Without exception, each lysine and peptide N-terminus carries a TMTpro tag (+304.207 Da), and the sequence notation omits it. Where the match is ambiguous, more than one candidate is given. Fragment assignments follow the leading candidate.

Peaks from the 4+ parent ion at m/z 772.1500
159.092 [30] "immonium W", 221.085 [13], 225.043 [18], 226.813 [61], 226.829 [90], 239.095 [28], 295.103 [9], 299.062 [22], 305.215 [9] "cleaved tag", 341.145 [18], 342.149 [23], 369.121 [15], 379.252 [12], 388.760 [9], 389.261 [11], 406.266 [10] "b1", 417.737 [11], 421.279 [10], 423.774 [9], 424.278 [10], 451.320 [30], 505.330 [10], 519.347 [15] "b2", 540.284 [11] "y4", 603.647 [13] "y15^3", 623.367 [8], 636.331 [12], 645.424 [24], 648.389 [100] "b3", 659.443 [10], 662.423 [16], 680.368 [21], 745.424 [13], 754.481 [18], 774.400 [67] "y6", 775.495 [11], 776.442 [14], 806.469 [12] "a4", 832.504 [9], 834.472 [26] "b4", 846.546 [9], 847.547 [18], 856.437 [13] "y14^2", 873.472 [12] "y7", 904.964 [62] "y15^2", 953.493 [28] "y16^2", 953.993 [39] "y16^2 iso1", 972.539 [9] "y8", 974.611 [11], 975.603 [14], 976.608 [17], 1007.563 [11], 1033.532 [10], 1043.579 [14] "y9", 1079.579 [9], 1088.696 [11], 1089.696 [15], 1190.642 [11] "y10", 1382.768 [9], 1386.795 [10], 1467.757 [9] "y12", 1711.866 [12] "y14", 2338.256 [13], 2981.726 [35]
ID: TLEWATSSPPPFYNFAVVPHVHER, very high, 99%
Modifications: only the fixed ones | Calculated mass: 3084.5782 Da | Backbone bonds with an ion: 14 of 23 | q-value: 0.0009

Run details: For digestion, trypsin was used. MS used: Orbitrap Fusion Lumos.